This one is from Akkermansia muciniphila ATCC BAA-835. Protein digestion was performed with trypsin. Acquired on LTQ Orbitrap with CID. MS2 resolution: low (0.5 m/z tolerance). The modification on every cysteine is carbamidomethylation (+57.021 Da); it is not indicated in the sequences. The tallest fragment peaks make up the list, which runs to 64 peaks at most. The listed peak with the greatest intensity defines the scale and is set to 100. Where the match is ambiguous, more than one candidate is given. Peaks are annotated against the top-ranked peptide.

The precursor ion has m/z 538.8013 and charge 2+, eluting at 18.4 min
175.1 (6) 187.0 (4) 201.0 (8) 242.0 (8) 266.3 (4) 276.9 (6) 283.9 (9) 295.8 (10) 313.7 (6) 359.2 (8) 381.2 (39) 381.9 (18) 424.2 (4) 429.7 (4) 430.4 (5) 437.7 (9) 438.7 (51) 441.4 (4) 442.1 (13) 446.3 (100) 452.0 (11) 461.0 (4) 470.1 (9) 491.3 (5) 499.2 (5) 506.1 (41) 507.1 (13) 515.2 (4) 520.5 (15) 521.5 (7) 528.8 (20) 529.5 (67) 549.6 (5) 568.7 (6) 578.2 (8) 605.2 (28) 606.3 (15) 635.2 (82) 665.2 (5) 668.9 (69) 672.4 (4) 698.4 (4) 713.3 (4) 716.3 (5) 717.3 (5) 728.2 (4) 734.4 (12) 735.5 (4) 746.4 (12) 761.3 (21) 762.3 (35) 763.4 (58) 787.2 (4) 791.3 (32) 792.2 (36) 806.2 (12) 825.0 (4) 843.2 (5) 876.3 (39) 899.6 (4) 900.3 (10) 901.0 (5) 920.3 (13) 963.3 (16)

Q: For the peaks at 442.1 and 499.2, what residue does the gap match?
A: The spacing of 57.1 matches glycine (G), whose residue mass is 57.0.

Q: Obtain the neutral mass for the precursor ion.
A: 1075.588 Da, obtained as 2 × (m/z − 1.00728).

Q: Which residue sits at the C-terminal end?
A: Lysine (K)

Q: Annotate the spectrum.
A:
201.0,b2
424.2,b4-H2O
438.7,y9++
442.1,b4
491.3,y5
499.2,b5
529.5,prec-H2O++
578.2,y6
635.2,y7
713.3,b8-NH3
763.4,y8
843.2,b9
876.3,y9
963.3,y10

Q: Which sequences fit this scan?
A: ISIQGSSGLSK 0.99

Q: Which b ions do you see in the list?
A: b2, b4, b5 and b9.